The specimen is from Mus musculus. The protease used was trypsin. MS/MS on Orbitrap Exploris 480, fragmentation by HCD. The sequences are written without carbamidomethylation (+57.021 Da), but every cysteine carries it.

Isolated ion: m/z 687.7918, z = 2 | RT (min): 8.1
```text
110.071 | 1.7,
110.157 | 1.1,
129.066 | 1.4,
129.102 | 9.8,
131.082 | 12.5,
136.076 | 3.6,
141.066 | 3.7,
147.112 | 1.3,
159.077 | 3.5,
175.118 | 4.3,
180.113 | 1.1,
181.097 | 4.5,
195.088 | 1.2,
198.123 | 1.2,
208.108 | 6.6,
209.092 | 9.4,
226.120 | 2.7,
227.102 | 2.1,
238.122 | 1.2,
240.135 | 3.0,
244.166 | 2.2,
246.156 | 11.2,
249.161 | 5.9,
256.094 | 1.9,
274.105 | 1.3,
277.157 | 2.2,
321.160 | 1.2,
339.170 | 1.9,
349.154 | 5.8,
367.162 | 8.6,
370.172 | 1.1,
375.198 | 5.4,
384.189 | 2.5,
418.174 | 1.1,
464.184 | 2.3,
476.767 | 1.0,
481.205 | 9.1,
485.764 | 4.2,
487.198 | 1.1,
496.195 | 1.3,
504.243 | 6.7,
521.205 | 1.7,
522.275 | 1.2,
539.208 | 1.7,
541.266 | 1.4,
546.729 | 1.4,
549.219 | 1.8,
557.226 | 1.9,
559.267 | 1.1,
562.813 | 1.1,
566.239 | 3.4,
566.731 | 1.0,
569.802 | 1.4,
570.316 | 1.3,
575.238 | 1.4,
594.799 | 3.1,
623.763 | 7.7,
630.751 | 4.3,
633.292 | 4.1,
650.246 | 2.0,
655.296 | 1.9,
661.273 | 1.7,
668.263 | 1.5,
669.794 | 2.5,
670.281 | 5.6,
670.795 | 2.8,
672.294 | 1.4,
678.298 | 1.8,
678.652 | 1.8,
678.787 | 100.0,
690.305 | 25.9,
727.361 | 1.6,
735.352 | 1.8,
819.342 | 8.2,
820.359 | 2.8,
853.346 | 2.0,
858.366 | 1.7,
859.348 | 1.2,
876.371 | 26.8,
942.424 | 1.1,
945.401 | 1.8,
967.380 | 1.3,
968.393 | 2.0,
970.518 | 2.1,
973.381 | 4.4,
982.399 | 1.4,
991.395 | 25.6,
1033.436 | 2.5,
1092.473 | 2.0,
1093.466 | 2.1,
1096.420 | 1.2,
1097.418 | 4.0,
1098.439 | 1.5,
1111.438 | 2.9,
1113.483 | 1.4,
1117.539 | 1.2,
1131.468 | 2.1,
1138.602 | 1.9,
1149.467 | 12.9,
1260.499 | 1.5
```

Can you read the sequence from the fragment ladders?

The uncharged mass of the precursor at m/z 687.7918 (2+) is 1373.569 Da.

y ladder from the C-terminus, baseline water + proton = 19.018:
y1 175.118: +156.100 = R
y2 246.156: +71.038 = A
y3 375.198: +129.042 = E
y4 504.243: +129.045 = E
y5 633.292: +129.049 = E
y6 690.305: +57.013 = G
y7 819.342: +129.037 = E
y8 876.371: +57.029 = G
y9 991.395: +115.024 = tentatively D
y11 1149.467: +158.072 = possibly A + S, or G + T (order not shown)
From the end of the y ladder to the whole peptide (MH+): 225.11 = possibly P + Q (order not shown)

b series from the N-terminal end, starting value H+ (1.007):
b2 226.120: +225.113 = possibly P + Q (order not shown)
b4 384.189: +158.069 = possibly A + S, or G + T (order not shown)

So far the sequence reads [225.113 Da][158.069 Da][115.024 Da]GEGEEEAR, with masses in place of the unread parts.

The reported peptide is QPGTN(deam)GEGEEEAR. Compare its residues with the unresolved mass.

225.113 = QP (calculated 225.111)
158.069 = GT (calculated 158.069)
115.024 = N(deam) (calculated 115.027)
The whole peptide comes to 1373.570 Da, against 1373.569 measured.

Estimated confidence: confident, 99%
Peaks accounted for: 175.118 y1, 246.156 y2, 375.198 y3, 504.243 y4, 633.292 y5, 690.305 y6, 819.342 y7, 876.371 y8, 991.395 y9, 496.195 y9 2+, 546.729 y10 2+, 1149.467 y11, 575.238 y11 2+, 623.763 y12 2+, 226.120 b2, 384.189 b4, 672.294 y6-H2O, 858.366 y8-H2O, 859.348 y8-NH3, 973.381 y9-H2O, 487.198 y9-H2O 2+, 1131.468 y11-H2O, 566.239 y11-H2O 2+, 566.731 y11-NH3 2+, 208.108 b2-H2O, 209.092 b2-NH3, 367.162 b4-NH3, 481.205 b5-H2O, 539.208 b6-NH3, 198.123 a2, 678.787 precursor-H2O 2+, 131.082 int. GT-CO, 141.066 int. GT-H2O, 159.077 int. GT, 256.094 int. GTN(deam)-H2O, 274.105 int. GTN(deam)